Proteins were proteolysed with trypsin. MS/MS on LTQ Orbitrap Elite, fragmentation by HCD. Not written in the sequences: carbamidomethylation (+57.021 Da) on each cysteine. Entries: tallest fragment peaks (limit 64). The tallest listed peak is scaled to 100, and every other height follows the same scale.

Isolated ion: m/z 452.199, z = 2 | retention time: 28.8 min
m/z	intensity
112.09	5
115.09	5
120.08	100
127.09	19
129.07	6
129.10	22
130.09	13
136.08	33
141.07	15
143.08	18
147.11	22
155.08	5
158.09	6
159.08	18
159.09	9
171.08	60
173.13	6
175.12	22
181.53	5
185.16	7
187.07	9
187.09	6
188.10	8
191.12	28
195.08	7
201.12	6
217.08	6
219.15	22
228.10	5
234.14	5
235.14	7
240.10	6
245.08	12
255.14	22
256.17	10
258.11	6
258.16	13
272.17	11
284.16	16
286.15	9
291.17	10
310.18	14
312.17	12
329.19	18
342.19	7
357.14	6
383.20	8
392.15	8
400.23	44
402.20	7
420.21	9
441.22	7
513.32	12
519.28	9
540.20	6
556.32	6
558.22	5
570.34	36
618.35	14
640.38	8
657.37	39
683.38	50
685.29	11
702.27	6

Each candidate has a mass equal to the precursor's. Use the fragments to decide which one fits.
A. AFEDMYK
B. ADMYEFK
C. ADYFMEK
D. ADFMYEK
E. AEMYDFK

A

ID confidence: highly likely, 95%
Fragment ions:
* 120.08 = imm(F)
* 129.10 = y1-H2O
* 130.09 = y1-NH3
* 136.08 = imm(Y)
* 147.11 = y1
* 191.12 = a2
* 310.18 = y2
* 392.15 = int FED
* 441.22 = y3
* 685.29 = y5